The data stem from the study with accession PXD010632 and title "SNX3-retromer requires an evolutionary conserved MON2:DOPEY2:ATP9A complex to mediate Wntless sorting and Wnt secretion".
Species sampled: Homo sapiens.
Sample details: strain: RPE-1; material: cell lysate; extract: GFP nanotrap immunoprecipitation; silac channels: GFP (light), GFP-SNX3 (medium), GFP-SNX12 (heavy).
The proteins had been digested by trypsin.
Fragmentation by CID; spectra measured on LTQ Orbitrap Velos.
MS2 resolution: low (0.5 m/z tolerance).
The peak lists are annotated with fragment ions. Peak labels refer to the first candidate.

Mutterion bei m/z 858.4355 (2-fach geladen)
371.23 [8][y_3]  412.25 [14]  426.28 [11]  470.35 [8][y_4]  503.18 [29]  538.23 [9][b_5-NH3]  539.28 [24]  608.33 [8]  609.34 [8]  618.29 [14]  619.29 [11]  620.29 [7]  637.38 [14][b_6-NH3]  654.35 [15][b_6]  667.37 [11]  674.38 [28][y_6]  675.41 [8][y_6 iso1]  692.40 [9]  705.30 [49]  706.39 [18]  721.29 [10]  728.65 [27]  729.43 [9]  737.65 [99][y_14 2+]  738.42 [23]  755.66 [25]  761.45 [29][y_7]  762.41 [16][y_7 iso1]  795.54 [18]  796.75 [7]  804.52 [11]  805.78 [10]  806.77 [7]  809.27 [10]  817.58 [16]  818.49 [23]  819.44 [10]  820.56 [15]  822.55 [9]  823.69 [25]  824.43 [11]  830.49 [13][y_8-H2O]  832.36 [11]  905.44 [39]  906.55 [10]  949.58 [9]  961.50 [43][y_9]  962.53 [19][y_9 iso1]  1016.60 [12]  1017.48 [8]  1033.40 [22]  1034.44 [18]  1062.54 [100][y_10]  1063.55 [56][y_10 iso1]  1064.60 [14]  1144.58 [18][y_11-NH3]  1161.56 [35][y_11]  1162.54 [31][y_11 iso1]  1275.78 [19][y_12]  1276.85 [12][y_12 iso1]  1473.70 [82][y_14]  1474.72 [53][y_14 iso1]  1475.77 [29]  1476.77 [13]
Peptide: NQPTNVTLSSGFVADR[+10.0083] (99%)
Modified residues: a heavy SILAC label on R16
Molecular formula: C66[13C]6H116N18[15N]4O26
Calculated monoisotopic mass: 1714.8514 Da
Error: +3.0 ppm
From protein: Ribonucleases P/MRP protein subunit POP1 (POP1, Q99575)
Protein positions: 15-30
Taxon: Homo sapiens
Residues the ladder does not order: N1-Q2, P3-T4, L8-S9, G11-F12, A14-R16